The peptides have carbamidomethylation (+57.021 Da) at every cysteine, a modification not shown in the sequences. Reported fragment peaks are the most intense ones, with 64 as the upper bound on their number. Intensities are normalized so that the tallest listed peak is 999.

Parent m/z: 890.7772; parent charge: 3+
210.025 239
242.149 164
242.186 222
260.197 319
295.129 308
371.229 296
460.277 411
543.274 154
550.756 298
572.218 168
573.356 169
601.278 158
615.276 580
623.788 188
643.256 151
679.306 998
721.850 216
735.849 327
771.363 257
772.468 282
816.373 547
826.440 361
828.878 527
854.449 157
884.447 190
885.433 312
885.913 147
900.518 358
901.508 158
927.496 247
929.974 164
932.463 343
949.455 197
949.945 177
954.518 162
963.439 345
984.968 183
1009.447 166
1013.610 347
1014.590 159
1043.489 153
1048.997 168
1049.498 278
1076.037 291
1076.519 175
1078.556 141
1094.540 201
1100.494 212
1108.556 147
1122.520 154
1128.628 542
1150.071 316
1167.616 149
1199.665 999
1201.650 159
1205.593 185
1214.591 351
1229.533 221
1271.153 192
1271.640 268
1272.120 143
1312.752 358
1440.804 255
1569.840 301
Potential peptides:
- KLEGDASDFHEQIADLQAQIAELK picked at isotope +1 | 90%
Chemical formula: C116H185N31O41
Backbone bonds with an ion: 17 of 23
From protein: Myosin-11 (MYH11, P35749)
Location: 1059-1082
Organism: Homo sapiens
Order not shown by the fragments: K1-L2, G4-D5, A6-D8, A21-E22, L23-K24
Matched peaks: 242.149 int(QI), 242.186 b(2), 260.197 y(2), 371.229 b(3), 460.277 y(4), 543.274 b(5), 550.756 b(10)++, 573.356 y(5), 615.276 b(11)++, 679.306 b(12)++, 735.849 b(13)++, 771.363 b(14)++, 772.468 y(7), 816.373 b(8), 828.878 b(15)++, 884.447 parent-H2O+++, 885.433 b(16)++, 900.518 y(8), 927.496 y(16)++, 949.455 b(17)++, 963.439 b(9), 984.968 b(18)++, 1013.610 y(9), 1048.997 b(19)++, 1049.498 b(19)++ isotope, 1100.494 b(10), 1128.628 y(10), 1150.071 y(21)++, 1199.665 y(11), 1205.593 b(22)++, 1214.591 y(22)++, 1229.533 b(11), 1312.752 y(12), 1440.804 y(13), 1569.840 y(14)

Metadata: Sample: Homo sapiens. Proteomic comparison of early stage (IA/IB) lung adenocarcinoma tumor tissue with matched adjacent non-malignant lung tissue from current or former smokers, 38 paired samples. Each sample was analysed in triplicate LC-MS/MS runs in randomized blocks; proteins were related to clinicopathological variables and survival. Sample conditions: material: lung tissue; clinical group: adjacent non-malignant lung tissue; method: nanoLC-MS/MS, Q Exactive Plus, data-dependent, label-free. The digestion used trypsin. The data were collected using HCD fragmentation.